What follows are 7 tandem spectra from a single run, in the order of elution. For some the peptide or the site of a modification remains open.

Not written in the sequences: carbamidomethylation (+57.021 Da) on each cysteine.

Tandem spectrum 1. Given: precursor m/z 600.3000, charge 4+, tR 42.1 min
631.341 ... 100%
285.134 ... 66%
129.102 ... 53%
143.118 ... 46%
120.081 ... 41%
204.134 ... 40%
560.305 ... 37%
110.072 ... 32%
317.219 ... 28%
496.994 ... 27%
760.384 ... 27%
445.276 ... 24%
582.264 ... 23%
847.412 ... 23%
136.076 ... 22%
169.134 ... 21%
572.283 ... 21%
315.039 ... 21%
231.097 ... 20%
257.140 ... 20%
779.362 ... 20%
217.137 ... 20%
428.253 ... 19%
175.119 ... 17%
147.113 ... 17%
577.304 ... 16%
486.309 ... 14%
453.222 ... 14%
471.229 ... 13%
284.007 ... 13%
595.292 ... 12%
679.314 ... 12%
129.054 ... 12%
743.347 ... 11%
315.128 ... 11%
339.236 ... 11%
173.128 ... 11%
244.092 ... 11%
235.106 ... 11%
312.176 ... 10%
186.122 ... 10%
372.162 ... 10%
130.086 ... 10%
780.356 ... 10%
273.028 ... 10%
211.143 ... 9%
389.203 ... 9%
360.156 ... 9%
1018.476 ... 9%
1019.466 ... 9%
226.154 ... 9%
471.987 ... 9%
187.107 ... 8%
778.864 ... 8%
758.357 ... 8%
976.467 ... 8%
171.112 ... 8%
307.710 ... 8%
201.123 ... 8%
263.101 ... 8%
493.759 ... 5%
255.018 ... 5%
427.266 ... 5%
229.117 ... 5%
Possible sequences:
  GKCTSLLQLYDASNSEWQLGK - good, 90%
Chemical formula: C104H164N28O35S | Error: +3.1 ppm | Matched intensity: 23% | Protein's organism: Homo sapiens | Order not shown by the fragments: G1-K2, C3-S15, E16-W17
Identified fragments:
631.341 ... 100% (?)
285.134 ... 66% (?)
129.102 ... 53% (y1-H2O)
143.118 ... 46% (?)
120.081 ... 41% (?)
204.134 ... 40% (y2)
560.305 ... 37% (?)
110.072 ... 32% (?)
317.219 ... 28% (y3)
496.994 ... 27% (?)
760.384 ... 27% (y6)
445.276 ... 24% (y4)
582.264 ... 23% (?)
847.412 ... 23% (?)
136.076 ... 22% (imm(Y))
169.134 ... 21% (?)
572.283 ... 21% (?)
315.039 ... 21% (?)
231.097 ... 20% (?)
257.140 ... 20% (?)
779.362 ... 20% (?)
217.137 ... 20% (?)
428.253 ... 19% (y4-NH3)
175.119 ... 17% (?)
147.113 ... 17% (y1)
577.304 ... 16% (?)
486.309 ... 14% (?)
453.222 ... 14% (?)
471.229 ... 13% (?)
284.007 ... 13% (?)
595.292 ... 12% (?)
679.314 ... 12% (?)
129.054 ... 12% (?)
743.347 ... 11% (?)
315.128 ... 11% (?)
339.236 ... 11% (?)
173.128 ... 11% (?)
244.092 ... 11% (?)
235.106 ... 11% (?)
312.176 ... 10% (?)
186.122 ... 10% (b2)
372.162 ... 10% (?)
130.086 ... 10% (y1-NH3)
780.356 ... 10% (?)
273.028 ... 10% (?)
211.143 ... 9% (?)
389.203 ... 9% (?)
360.156 ... 9% (?)
1018.476 ... 9% (?)
1019.466 ... 9% (?)
226.154 ... 9% (?)
471.987 ... 9% (?)
187.107 ... 8% (y2-NH3)
778.864 ... 8% (?)
758.357 ... 8% (?)
976.467 ... 8% (?)
171.112 ... 8% (?)
307.710 ... 8% (?)
201.123 ... 8% (?)
263.101 ... 8% (?)
493.759 ... 5% (?)
255.018 ... 5% (?)
427.266 ... 5% (y4-H2O)
229.117 ... 5% (?)

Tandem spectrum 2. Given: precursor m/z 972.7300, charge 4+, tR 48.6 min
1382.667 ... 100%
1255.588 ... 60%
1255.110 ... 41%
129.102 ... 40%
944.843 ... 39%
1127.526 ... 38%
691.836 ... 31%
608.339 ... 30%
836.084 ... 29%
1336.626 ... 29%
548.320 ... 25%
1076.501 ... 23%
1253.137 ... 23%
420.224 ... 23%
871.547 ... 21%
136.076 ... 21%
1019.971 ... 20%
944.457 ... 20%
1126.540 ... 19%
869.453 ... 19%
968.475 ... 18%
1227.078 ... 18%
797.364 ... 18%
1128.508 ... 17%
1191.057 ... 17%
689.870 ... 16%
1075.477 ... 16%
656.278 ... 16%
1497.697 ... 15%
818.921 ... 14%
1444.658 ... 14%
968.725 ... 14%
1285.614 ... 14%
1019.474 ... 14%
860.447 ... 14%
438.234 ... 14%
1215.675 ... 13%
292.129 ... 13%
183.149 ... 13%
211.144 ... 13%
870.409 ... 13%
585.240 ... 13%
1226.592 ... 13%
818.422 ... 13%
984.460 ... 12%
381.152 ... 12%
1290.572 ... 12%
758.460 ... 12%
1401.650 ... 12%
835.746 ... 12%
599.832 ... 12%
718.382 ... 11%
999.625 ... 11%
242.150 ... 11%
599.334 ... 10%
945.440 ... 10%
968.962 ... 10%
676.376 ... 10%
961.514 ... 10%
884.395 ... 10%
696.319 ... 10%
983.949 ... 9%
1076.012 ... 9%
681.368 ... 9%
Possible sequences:
  KYQKPIIQSEYGAETIAGFHQDPPLMFTEEYQK via the M+1 peak - good, 90%
Chemical formula: C178H264N42O54S | Matched intensity: 62% | Protein's organism: Homo sapiens | Order not shown by the fragments: K1-Q3, P5-I6, S9-E10, G18-Q21, P24-L25, M26-F27, Y31-K33
Identified fragments:
1382.667 ... 100% (y11)
1255.588 ... 60% (?)
1255.110 ... 41% (?)
129.102 ... 40% (y1-H2O)
944.843 ... 39% (?)
1127.526 ... 38% (?)
691.836 ... 31% (y11++)
608.339 ... 30% (b10++)
836.084 ... 29% (b22+++ M+1)
1336.626 ... 29% (y23++)
548.320 ... 25% (b4)
1076.501 ... 23% (?)
1253.137 ... 23% (b22++)
420.224 ... 23% (b3)
871.547 ... 21% (b7)
136.076 ... 21% (imm(Y))
1019.971 ... 20% (y17++ M+1)
944.457 ... 20% (?)
1126.540 ... 19% (y19++)
869.453 ... 19% (?)
968.475 ... 18% (?)
1227.078 ... 18% (?)
797.364 ... 18% (y6)
1128.508 ... 17% (?)
1191.057 ... 17% (y20++)
689.870 ... 16% (b11++)
1075.477 ... 16% (y8)
656.278 ... 16% (?)
1497.697 ... 15% (y12)
818.921 ... 14% (b14++ M+1)
1444.658 ... 14% (y25++)
968.725 ... 14% (?)
1285.614 ... 14% (y10)
1019.474 ... 14% (y17++)
860.447 ... 14% (?)
438.234 ... 14% (y3)
1215.675 ... 13% (b10)
292.129 ... 13% (internal-YQ)
183.149 ... 13% (internal-PI-CO)
211.144 ... 13% (internal-PI)
870.409 ... 13% (?)
585.240 ... 13% (?)
1226.592 ... 13% (y21++)
818.422 ... 13% (b14++)
984.460 ... 12% (y16++ M+1)
381.152 ... 12% (internal-HQD)
1290.572 ... 12% (?)
758.460 ... 12% (b6)
1401.650 ... 12% (?)
835.746 ... 12% (b22+++)
599.832 ... 12% (b10-NH3++)
718.382 ... 11% (b12++)
999.625 ... 11% (?)
242.150 ... 11% (internal-IQ)
599.334 ... 10% (b10-H2O++)
945.440 ... 10% (?)
968.962 ... 10% (?)
676.376 ... 10% (?)
961.514 ... 10% (?)
884.395 ... 10% (?)
696.319 ... 10% (y5)
983.949 ... 9% (y16++)
1076.012 ... 9% (y18++)
681.368 ... 9% (?)

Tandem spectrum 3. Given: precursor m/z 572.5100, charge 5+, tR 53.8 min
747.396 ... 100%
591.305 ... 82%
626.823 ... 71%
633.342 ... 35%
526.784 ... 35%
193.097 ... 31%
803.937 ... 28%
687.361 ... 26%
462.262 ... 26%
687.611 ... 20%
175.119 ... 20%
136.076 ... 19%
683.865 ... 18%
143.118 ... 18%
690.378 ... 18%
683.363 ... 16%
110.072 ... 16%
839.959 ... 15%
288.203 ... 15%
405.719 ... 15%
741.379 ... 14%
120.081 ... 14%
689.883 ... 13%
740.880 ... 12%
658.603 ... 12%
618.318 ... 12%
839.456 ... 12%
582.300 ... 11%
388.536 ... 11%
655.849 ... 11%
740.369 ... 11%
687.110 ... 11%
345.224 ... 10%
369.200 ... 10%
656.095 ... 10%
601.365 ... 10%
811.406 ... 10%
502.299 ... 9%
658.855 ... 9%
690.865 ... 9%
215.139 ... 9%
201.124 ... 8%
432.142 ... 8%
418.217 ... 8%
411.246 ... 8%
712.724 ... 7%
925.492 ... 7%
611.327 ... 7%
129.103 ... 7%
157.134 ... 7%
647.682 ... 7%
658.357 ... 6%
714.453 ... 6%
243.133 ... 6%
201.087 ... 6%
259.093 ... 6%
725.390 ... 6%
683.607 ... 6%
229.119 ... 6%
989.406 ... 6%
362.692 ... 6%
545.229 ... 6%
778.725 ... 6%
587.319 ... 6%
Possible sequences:
  LDVRDAWGRLPVDLAEELGHRDVAR - good, 90%
Chemical formula: C124H200N40O38 | Error: +6.6 ppm | Matched intensity: 58% | Protein's organism: Homo sapiens | Order not shown by the fragments: L1-D2, V3-V12, G19-D22, V23-A24
Identified fragments:
747.396 ... 100% (b13++)
591.305 ... 82% (y10++)
626.823 ... 71% (y11++)
633.342 ... 35% (?)
526.784 ... 35% (y9++)
193.097 ... 31% (?)
803.937 ... 28% (b14++)
687.361 ... 26% (?)
462.262 ... 26% (y8++)
687.611 ... 20% (?)
175.119 ... 20% (y1)
136.076 ... 19% (?)
683.865 ... 18% (y12++ M+1)
143.118 ... 18% (?)
690.378 ... 18% (b12++ M+1)
683.363 ... 16% (y12++)
110.072 ... 16% (imm(H))
839.959 ... 15% (b15++ M+1)
288.203 ... 15% (?)
405.719 ... 15% (y7++)
741.379 ... 14% (y13++ M+1)
120.081 ... 14% (?)
689.883 ... 13% (b12++)
740.880 ... 12% (y13++)
658.603 ... 12% (?)
618.318 ... 12% (?)
839.456 ... 12% (b15++)
582.300 ... 11% (y10-H2O++)
388.536 ... 11% (?)
655.849 ... 11% (?)
740.369 ... 11% (?)
687.110 ... 11% (?)
345.224 ... 10% (y3)
369.200 ... 10% (?)
656.095 ... 10% (?)
601.365 ... 10% (?)
811.406 ... 10% (?)
502.299 ... 9% (?)
658.855 ... 9% (?)
690.865 ... 9% (?)
215.139 ... 9% (internal-EL-CO)
201.124 ... 8% (a2)
432.142 ... 8% (?)
418.217 ... 8% (y11+++)
411.246 ... 8% (?)
712.724 ... 7% (?)
925.492 ... 7% (?)
611.327 ... 7% (?)
129.103 ... 7% (?)
157.134 ... 7% (?)
647.682 ... 7% (?)
658.357 ... 6% (?)
714.453 ... 6% (?)
243.133 ... 6% (internal-EL)
201.087 ... 6% (internal-AE)
259.093 ... 6% (internal-EE)
725.390 ... 6% (?)
683.607 ... 6% (?)
229.119 ... 6% (b2)
989.406 ... 6% (?)
362.692 ... 6% (?)
545.229 ... 6% (?)
778.725 ... 6% (?)
587.319 ... 6% (?)

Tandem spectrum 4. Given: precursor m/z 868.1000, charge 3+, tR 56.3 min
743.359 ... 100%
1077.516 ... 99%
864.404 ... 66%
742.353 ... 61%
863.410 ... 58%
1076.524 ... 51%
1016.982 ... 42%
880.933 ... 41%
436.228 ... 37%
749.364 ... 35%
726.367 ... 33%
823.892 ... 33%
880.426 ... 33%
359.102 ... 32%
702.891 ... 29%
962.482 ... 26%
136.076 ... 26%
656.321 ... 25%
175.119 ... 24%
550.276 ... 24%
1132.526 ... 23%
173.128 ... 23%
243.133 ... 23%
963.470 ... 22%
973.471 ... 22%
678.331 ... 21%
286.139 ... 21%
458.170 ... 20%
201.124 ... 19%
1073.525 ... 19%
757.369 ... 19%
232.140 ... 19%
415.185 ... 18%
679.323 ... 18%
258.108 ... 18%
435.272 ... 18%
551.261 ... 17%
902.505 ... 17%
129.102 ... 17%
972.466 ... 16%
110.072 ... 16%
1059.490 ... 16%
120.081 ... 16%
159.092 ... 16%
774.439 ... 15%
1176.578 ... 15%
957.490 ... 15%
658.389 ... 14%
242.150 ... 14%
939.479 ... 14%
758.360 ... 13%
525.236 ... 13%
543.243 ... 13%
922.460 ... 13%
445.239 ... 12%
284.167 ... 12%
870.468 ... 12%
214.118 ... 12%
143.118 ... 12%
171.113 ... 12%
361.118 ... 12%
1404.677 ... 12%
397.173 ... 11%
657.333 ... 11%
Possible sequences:
  GDLEQLTSLLQN[+0.9840]NVNVNAQNGFGR - fair, 65%
  GDLEQLTSLLQNNVN[+0.9840]VNAQNGFGR - speculative, 15%
  GDLEQLTSLLQ[+0.9840]NNVNVNAQNGFGR - speculative, 5%
  GDLEQLTSLLQNN[+0.9840]VNVNAQNGFGR - speculative, 5%
The site of the modification is ambiguous.
Protein's organism: Homo sapiens
Identified fragments (best match):
743.359 ... 100% (?)
1077.516 ... 99% (?)
864.404 ... 66% (?)
742.353 ... 61% (?)
863.410 ... 58% (y8)
1076.524 ... 51% (y10)
1016.982 ... 42% (?)
880.933 ... 41% (?)
436.228 ... 37% (y4)
749.364 ... 35% (y7)
726.367 ... 33% (?)
823.892 ... 33% (?)
880.426 ... 33% (?)
359.102 ... 32% (?)
702.891 ... 29% (?)
962.482 ... 26% (y9)
136.076 ... 26% (?)
656.321 ... 25% (b6)
175.119 ... 24% (y1)
550.276 ... 24% (y5)
1132.526 ... 23% (?)
173.128 ... 23% (?)
243.133 ... 23% (?)
963.470 ... 22% (?)
973.471 ... 22% (?)
678.331 ... 21% (y6)
286.139 ... 21% (b3)
458.170 ... 20% (?)
201.124 ... 19% (?)
1073.525 ... 19% (?)
757.369 ... 19% (b7)
232.140 ... 19% (y2)
415.185 ... 18% (b4)
679.323 ... 18% (?)
258.108 ... 18% (?)
435.272 ... 18% (?)
551.261 ... 17% (?)
902.505 ... 17% (?)
129.102 ... 17% (?)
972.466 ... 16% (?)
110.072 ... 16% (?)
1059.490 ... 16% (y10-NH3)
120.081 ... 16% (imm(F))
159.092 ... 16% (?)
774.439 ... 15% (?)
1176.578 ... 15% (?)
957.490 ... 15% (b9)
658.389 ... 14% (?)
242.150 ... 14% (?)
939.479 ... 14% (b9-H2O)
758.360 ... 13% (y14-NH3++)
525.236 ... 13% (b5-H2O)
543.243 ... 13% (b5)
922.460 ... 13% (?)
445.239 ... 12% (?)
284.167 ... 12% (?)
870.468 ... 12% (?)
214.118 ... 12% (?)
143.118 ... 12% (?)
171.113 ... 12% (?)
361.118 ... 12% (?)
1404.677 ... 12% (y13)
397.173 ... 11% (b4-H2O)
657.333 ... 11% (?)

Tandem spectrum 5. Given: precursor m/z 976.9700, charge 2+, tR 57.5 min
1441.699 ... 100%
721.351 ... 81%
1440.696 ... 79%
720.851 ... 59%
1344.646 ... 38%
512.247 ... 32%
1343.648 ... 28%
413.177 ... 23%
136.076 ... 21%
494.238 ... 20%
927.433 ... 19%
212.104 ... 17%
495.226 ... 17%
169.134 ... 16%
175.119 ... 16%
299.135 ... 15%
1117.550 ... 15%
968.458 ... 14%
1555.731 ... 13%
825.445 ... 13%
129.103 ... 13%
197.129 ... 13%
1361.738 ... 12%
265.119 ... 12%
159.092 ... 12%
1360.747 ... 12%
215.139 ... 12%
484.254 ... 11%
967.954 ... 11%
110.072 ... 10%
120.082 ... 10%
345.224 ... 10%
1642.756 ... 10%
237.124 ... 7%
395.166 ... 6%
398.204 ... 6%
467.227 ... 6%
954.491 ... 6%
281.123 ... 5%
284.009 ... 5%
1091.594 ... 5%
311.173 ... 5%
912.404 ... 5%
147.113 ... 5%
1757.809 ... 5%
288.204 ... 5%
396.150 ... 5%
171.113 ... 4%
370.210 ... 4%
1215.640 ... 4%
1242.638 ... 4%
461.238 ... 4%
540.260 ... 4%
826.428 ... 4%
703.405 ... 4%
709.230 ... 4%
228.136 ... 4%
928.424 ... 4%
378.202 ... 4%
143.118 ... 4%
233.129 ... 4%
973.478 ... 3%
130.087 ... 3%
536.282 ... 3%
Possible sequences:
  VPNSN[+0.9840]PPEYEFFWGLR - tentative, 60%
  VPNSNPPEYEFFWGLR via the M+1 peak - speculative, 30%
The 1 Da shift has two readings: isotope or deamidation.
Protein's organism: Homo sapiens
Identified fragments (best match):
1441.699 ... 100% (y11 M+1)
721.351 ... 81% (y11++ M+1)
1440.696 ... 79% (y11)
720.851 ... 59% (y11++)
1344.646 ... 38% (y10 M+1)
512.247 ... 32% (?)
1343.648 ... 28% (y10)
413.177 ... 23% (?)
136.076 ... 21% (imm(Y))
494.238 ... 20% (?)
927.433 ... 19% (y15++)
212.104 ... 17% (internal-PN)
495.226 ... 17% (b5-H2O)
169.134 ... 16% (a2)
175.119 ... 16% (y1)
299.135 ... 15% (internal-PNS)
1117.550 ... 15% (y8)
968.458 ... 14% (prec-NH3++)
1555.731 ... 13% (y12)
825.445 ... 13% (y6)
129.103 ... 13% (?)
197.129 ... 13% (b2)
1361.738 ... 12% (?)
265.119 ... 12% (?)
159.092 ... 12% (imm(W))
1360.747 ... 12% (?)
215.139 ... 12% (?)
484.254 ... 11% (?)
967.954 ... 11% (prec-H2O++)
110.072 ... 10% (?)
120.082 ... 10% (imm(F))
345.224 ... 10% (y3)
1642.756 ... 10% (y13)
237.124 ... 7% (?)
395.166 ... 6% (?)
398.204 ... 6% (b4)
467.227 ... 6% (?)
954.491 ... 6% (y7)
281.123 ... 5% (internal-PNS-H2O)
284.009 ... 5% (?)
1091.594 ... 5% (?)
311.173 ... 5% (b3)
912.404 ... 5% (?)
147.113 ... 5% (?)
1757.809 ... 5% (?)
288.204 ... 5% (y2)
396.150 ... 5% (?)
171.113 ... 4% (internal-GL)
370.210 ... 4% (a4)
1215.640 ... 4% (?)
1242.638 ... 4% (?)
461.238 ... 4% (?)
540.260 ... 4% (?)
826.428 ... 4% (?)
703.405 ... 4% (?)
709.230 ... 4% (?)
228.136 ... 4% (?)
928.424 ... 4% (?)
378.202 ... 4% (?)
143.118 ... 4% (internal-GL-CO)
233.129 ... 4% (?)
973.478 ... 3% (?)
130.087 ... 3% (?)
536.282 ... 3% (?)

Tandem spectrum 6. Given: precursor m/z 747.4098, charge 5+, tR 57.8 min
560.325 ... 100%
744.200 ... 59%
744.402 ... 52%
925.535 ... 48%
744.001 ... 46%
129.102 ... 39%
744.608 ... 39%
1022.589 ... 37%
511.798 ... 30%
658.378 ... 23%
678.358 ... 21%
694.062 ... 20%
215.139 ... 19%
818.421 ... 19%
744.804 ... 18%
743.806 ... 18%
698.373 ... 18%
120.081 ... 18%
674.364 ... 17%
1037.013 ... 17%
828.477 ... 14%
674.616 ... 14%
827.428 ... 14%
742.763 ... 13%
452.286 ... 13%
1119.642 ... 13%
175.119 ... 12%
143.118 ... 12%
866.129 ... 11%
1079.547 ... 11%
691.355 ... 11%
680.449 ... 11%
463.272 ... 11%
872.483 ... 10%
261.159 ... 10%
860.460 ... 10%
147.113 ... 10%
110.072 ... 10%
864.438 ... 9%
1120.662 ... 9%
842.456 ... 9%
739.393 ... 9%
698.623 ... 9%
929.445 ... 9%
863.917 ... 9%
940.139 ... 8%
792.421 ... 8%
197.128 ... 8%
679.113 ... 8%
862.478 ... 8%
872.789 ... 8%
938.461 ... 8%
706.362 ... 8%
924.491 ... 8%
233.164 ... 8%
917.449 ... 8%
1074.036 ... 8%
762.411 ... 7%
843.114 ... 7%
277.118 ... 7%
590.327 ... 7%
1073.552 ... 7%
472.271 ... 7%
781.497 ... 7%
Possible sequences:
  EIKVTLVFEHVDQDLRTYLDKAPPPGLPAETIK - tentative, 60%
Identified fragments:
560.325 ... 100% (y11++)
744.200 ... 59% (prec-NH3^5 M+1)
744.402 ... 52% (prec-NH3^5 M+2)
925.535 ... 48% (y9)
744.001 ... 46% (prec-NH3^5)
129.102 ... 39% (y1-H2O)
744.608 ... 39% (prec-NH3^5 M+3)
1022.589 ... 37% (y10)
511.798 ... 30% (y10++)
658.378 ... 23% (y6)
678.358 ... 21% (?)
694.062 ... 20% (y19+++)
215.139 ... 19% (a2)
818.421 ... 19% (b14-H2O++)
744.804 ... 18% (?)
743.806 ... 18% (prec-H2O^5)
698.373 ... 18% (?)
120.081 ... 18% (imm(F))
674.364 ... 17% (?)
1037.013 ... 17% (?)
828.477 ... 14% (y8)
674.616 ... 14% (?)
827.428 ... 14% (b14++)
742.763 ... 13% (?)
452.286 ... 13% (b4-H2O)
1119.642 ... 13% (y11)
175.119 ... 12% (?)
143.118 ... 12% (?)
866.129 ... 11% (?)
1079.547 ... 11% (?)
691.355 ... 11% (?)
680.449 ... 11% (?)
463.272 ... 11% (y9++)
872.483 ... 10% (?)
261.159 ... 10% (?)
860.460 ... 10% (?)
147.113 ... 10% (y1)
110.072 ... 10% (imm(H))
864.438 ... 9% (?)
1120.662 ... 9% (?)
842.456 ... 9% (?)
739.393 ... 9% (?)
698.623 ... 9% (?)
929.445 ... 9% (?)
863.917 ... 9% (?)
940.139 ... 8% (?)
792.421 ... 8% (?)
197.128 ... 8% (?)
679.113 ... 8% (?)
862.478 ... 8% (?)
872.789 ... 8% (?)
938.461 ... 8% (?)
706.362 ... 8% (?)
924.491 ... 8% (?)
233.164 ... 8% (?)
917.449 ... 8% (?)
1074.036 ... 8% (?)
762.411 ... 7% (?)
843.114 ... 7% (?)
277.118 ... 7% (internal-FE)
590.327 ... 7% (b10-NH3++)
1073.552 ... 7% (?)
472.271 ... 7% (?)
781.497 ... 7% (?)

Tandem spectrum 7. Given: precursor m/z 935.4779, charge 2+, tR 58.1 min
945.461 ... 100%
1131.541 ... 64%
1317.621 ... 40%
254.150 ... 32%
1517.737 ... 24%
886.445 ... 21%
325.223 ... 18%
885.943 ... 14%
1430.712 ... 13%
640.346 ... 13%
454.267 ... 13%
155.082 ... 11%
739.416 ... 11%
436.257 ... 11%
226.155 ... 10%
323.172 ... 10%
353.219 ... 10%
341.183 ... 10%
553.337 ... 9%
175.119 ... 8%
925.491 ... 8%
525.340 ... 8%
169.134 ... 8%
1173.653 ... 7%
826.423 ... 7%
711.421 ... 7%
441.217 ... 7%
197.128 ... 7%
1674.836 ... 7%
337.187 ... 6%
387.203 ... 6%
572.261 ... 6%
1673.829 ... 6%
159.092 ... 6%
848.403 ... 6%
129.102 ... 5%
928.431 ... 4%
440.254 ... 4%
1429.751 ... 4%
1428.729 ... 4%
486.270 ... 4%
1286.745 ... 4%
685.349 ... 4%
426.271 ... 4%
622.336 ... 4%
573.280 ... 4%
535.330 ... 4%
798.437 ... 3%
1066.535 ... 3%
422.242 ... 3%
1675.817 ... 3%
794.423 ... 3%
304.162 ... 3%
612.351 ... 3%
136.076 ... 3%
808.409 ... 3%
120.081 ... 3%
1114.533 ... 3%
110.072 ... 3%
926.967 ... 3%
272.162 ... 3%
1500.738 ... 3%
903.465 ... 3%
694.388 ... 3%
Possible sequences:
  VPGVSLWWPYLMHER - firm, 99%
Chemical formula: C90H128N22O20S | Error: +0.9 ppm | Matched intensity: 84% | Protein's organism: Homo sapiens | Order not shown by the fragments: none
Identified fragments:
945.461 ... 100% (y7)
1131.541 ... 64% (y8)
1317.621 ... 40% (y9)
254.150 ... 32% (b3)
1517.737 ... 24% (y11)
886.445 ... 21% (y14++ M+1)
325.223 ... 18% (a4)
885.943 ... 14% (y14++)
1430.712 ... 13% (y10)
640.346 ... 13% (internal-PGVSLW)
454.267 ... 13% (internal-PGVSL)
155.082 ... 11% (internal-PG)
739.416 ... 11% (b7)
436.257 ... 11% (?)
226.155 ... 10% (a3)
323.172 ... 10% (?)
353.219 ... 10% (b4)
341.183 ... 10% (internal-PGVS)
553.337 ... 9% (b6)
175.119 ... 8% (y1)
925.491 ... 8% (b8)
525.340 ... 8% (a6)
169.134 ... 8% (a2)
1173.653 ... 7% (?)
826.423 ... 7% (?)
711.421 ... 7% (a7)
441.217 ... 7% (y3)
197.128 ... 7% (b2)
1674.836 ... 7% (y13 M+1)
337.187 ... 6% (?)
387.203 ... 6% (internal-SLW)
572.261 ... 6% (y4)
1673.829 ... 6% (y13)
159.092 ... 6% (imm(W))
848.403 ... 6% (y6)
129.102 ... 5% (?)
928.431 ... 4% (y7-NH3)
440.254 ... 4% (b5)
1429.751 ... 4% (?)
1428.729 ... 4% (?)
486.270 ... 4% (internal-VSLW)
1286.745 ... 4% (?)
685.349 ... 4% (y5)
426.271 ... 4% (?)
622.336 ... 4% (?)
573.280 ... 4% (internal-SLWW)
535.330 ... 4% (b6-H2O)
798.437 ... 3% (?)
1066.535 ... 3% (?)
422.242 ... 3% (b5-H2O)
1675.817 ... 3% (?)
794.423 ... 3% (?)
304.162 ... 3% (y2)
612.351 ... 3% (?)
136.076 ... 3% (imm(Y))
808.409 ... 3% (?)
120.081 ... 3% (?)
1114.533 ... 3% (?)
110.072 ... 3% (imm(H))
926.967 ... 3% (prec-NH3++)
272.162 ... 3% (?)
1500.738 ... 3% (?)
903.465 ... 3% (?)
694.388 ... 3% (?)

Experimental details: Sample organism: Homo sapiens. The enzyme used for digestion was trypsin. Ions fragmented via HCD.